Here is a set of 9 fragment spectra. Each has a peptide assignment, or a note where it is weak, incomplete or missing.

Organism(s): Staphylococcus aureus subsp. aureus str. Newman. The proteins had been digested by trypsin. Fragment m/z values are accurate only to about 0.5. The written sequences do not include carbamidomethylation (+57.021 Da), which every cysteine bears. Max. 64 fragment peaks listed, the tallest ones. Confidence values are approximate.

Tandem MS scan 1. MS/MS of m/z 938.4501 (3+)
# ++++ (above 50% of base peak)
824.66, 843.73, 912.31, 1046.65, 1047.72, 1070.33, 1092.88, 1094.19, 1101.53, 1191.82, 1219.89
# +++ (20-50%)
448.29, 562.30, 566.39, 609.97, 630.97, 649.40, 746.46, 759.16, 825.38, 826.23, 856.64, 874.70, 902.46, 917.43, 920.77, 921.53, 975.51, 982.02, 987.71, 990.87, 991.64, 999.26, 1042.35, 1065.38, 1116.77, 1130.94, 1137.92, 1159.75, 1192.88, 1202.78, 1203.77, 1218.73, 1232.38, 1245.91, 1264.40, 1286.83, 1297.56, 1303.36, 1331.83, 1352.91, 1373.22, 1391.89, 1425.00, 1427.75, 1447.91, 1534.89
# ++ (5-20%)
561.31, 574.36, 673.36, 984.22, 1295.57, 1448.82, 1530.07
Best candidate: ENVDYLFGYPGGAVLPLYDTFYDGK 0.60
Fragment annotation:
561.31 y(9)++
609.97 y(10)++
1042.35 b(19)++
1092.88 b(20)++
1101.53 b(9)+
1218.73 y(10)+
1295.57 b(12)-NH3+
1331.83 y(11)+

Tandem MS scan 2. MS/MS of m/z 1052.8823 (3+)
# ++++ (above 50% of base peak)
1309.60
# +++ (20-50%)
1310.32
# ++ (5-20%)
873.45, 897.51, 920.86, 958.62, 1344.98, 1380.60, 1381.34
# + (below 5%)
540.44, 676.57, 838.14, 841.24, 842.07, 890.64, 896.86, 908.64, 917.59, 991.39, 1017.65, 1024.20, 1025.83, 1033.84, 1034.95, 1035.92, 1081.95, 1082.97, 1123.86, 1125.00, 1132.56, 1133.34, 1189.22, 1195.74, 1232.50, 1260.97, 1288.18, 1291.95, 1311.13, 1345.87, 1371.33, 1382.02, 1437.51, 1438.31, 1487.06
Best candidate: GQVLAAPGSITPHTEFKAEVYVLSKDEGGR 0.90
Intensity explained: 64%
Fragment annotation:
540.44 b(6)+
873.45 y(24)+++
920.86 y(26)+++
1081.95 y(19)++
1132.56 y(20)++
1232.50 y(22)++
1260.97 y(23)++
1309.60 y(24)++
1344.98 y(25)++
1380.60 y(26)++

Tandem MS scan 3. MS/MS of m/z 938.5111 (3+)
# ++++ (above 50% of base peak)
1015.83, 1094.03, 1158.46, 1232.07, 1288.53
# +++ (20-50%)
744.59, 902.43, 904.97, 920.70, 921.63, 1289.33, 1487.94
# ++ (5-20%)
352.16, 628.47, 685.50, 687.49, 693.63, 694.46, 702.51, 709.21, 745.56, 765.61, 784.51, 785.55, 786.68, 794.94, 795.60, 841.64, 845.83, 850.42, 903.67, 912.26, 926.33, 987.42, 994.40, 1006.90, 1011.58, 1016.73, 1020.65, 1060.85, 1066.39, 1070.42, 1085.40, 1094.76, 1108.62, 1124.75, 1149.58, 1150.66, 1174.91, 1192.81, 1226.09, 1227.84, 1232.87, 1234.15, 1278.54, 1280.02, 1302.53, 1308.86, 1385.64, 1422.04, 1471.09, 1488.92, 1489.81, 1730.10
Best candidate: THLFEGVGVALTTPFTNNKVNIEALK 0.50; THLFEGVGVALTTPFTNNKVNLEALK 0.50
Leucine and isoleucine cannot be told apart here.
Fragment annotation (first sequence):
352.16 b(3)+
628.47 b(5)+
685.50 b(6)+
687.49 y(6)+
744.59 y(13)++
784.51 b(7)+
794.94 y(14)++
841.64 b(8)+
845.83 y(15)++
902.43 y(16)++
904.97 y(25)+++
987.42 y(18)++
1011.58 b(10)+
1015.83 y(19)++
1094.03 y(21)++
1124.75 b(11)+ or y(10)-H2O+
1158.46 y(22)++
1232.07 y(23)++
1288.53 y(24)++
1308.86 b(13)-H2O+
1487.94 y(13)+
1488.92 y(13)+ isotope

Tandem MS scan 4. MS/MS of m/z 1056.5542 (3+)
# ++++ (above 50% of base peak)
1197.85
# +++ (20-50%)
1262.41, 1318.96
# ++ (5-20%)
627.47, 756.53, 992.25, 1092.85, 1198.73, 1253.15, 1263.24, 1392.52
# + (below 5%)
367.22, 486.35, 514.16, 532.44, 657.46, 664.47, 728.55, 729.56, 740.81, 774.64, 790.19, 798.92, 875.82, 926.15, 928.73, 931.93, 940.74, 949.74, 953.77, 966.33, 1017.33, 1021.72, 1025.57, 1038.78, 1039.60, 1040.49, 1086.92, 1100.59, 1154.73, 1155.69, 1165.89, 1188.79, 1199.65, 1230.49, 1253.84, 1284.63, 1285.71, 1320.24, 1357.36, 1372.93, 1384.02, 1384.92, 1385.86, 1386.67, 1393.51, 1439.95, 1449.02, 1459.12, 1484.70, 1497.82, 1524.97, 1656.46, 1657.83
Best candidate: TVALFIEPISNPQM[+15.9949]IAIDVKPYYQLCK 0.90
Intensity explained: 65%
Fragment annotation:
514.16 b(5)-H2O+
627.47 b(6)-H2O+
756.53 b(7)-H2O+
798.92 y(20)+++
992.25 y(16)++
1092.85 y(18)++
1188.79 y(20)-H2O++
1197.85 y(20)++
1253.15 y(21)-H2O++
1262.41 y(21)++
1318.96 y(22)++
1392.52 y(23)++

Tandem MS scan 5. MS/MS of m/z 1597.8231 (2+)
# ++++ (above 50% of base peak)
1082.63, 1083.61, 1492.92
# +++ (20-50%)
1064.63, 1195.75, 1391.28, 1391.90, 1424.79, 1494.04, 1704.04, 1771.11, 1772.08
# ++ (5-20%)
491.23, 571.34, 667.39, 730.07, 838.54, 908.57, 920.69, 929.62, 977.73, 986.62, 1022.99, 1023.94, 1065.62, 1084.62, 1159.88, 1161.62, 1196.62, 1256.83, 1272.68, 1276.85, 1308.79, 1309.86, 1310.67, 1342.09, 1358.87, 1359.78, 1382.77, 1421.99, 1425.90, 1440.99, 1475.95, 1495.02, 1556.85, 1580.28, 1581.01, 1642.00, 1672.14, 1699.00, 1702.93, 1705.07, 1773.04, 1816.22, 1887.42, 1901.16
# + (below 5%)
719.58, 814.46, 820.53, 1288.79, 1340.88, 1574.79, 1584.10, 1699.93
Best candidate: VTVDVGIAEAKPEDYDALLIPGGFSPDHLR 0.90
Intensity explained: 53%
Fragment annotation:
571.34 b(6)+
1064.63 y(10)-H2O+
1082.63 y(10)+
1083.61 b(11)+
1084.62 b(11)+ isotope
1195.75 y(11)+
1196.62 y(11)+ isotope
1308.79 y(12)+
1309.86 b(13)+
1310.67 b(13)+ isotope
1421.99 y(13)+
1424.79 b(14)+
1425.90 b(14)+ isotope
1475.95 y(14)-NH3+
1492.92 y(14)+
1494.04 y(14)+ isotope
1702.93 b(16)+
1771.11 y(16)+

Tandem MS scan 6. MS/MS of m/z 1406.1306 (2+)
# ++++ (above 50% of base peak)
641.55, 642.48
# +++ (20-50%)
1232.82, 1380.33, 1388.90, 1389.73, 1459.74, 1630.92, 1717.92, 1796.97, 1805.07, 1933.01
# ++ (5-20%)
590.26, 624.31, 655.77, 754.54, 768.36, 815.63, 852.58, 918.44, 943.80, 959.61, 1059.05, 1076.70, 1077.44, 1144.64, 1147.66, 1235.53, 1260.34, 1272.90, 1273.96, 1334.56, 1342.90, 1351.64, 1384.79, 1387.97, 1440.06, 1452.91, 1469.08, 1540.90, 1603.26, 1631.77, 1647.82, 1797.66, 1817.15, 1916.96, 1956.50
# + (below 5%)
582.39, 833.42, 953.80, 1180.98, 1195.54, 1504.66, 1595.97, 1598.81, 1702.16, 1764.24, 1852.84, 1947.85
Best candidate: STSVDTSSNQSSEDNSENSTIPVNGVR 0.90
Intensity explained: 34%
Fragment annotation:
641.55 y(6)+
754.54 y(7)+
1076.70 b(11)-H2O+
1077.44 b(11)-NH3+
1272.90 y(12)+
1273.96 y(12)+ isotope
1598.81 a(16)+
1630.92 y(15)+
1631.77 y(15)+ isotope
1717.92 y(16)+
1805.07 y(17)+
1852.84 b(18)-NH3+
1933.01 y(18)+

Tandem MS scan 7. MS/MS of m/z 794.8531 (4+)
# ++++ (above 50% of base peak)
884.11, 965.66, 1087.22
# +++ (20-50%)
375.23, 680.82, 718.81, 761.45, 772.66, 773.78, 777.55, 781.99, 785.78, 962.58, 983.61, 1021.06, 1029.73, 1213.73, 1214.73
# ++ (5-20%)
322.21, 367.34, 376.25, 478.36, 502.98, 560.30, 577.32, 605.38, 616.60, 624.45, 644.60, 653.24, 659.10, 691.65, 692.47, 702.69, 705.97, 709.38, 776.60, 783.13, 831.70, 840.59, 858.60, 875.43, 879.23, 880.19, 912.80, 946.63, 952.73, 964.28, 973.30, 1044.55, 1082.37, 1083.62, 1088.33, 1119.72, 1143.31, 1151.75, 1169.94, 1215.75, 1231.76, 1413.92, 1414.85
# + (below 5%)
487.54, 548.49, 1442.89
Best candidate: ALKEYGVNEDQYSNEDEMFQLVHDM[+15.9949]R 0.75; ALKEYGVNEDQYSNEDEM[+15.9949]FQLVHDMR 0.15
Positional isomers that this scan does not fully resolve.
Fragment annotation (first sequence):
322.21 y(2)+
502.98 b(9)++
560.30 b(10)++
577.32 a(5)+
605.38 b(5)+
624.45 b(11)++
705.97 b(12)++
718.81 y(11)++
761.45 b(7)+
840.59 y(13)++
875.43 b(8)+
884.11 y(14)++
952.73 b(24)+++
965.66 y(15)++
1029.73 y(16)++
1044.55 y(8)-NH3+
1087.22 y(17)++
1119.72 b(10)+
1151.75 y(18)++

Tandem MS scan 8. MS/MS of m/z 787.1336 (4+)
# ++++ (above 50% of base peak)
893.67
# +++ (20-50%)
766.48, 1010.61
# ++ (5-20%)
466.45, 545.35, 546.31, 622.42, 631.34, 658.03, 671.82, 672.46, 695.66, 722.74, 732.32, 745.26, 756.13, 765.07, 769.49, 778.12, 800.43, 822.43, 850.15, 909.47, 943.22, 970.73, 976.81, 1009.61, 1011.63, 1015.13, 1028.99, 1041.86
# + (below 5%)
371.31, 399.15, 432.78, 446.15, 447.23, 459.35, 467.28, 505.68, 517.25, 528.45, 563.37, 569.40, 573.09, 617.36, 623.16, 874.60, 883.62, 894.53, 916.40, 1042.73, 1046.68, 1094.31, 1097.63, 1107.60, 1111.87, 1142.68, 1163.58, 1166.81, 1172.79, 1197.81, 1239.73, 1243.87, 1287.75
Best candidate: FAYVVHELSNTVSVAEYNDGKFEELER 0.90
Intensity explained: 35%
Fragment annotation:
631.34 b(11)++
765.07 y(12)++ or b(14)-H2O++
800.43 y(13)++ or b(15)-H2O++
822.43 y(6)+
893.67 y(15)++
943.22 y(16)++
976.81 y(25)+++
1046.68 b(9)+

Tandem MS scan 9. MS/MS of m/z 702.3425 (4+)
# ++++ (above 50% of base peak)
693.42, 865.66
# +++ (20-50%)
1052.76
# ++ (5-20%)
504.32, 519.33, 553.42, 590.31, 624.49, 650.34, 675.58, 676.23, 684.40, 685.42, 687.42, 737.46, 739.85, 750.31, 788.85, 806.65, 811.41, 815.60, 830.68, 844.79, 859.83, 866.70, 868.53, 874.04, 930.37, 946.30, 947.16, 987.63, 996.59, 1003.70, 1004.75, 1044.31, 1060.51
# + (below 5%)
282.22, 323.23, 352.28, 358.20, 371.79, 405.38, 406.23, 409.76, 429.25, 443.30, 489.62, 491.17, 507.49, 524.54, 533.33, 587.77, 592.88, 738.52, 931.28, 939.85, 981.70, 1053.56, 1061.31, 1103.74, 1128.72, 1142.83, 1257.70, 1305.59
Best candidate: GLEYEEKRQEEELLNGGEIGQETR 0.90
Intensity explained: 30%
Fragment annotation:
533.33 y(4)+
590.31 y(5)+
687.42 b(11)-H2O++
693.42 a(6)+
830.68 y(21)-H2O+++
946.30 y(9)+
947.16 y(9)+ isotope
1052.76 b(18)++
1060.51 y(10)+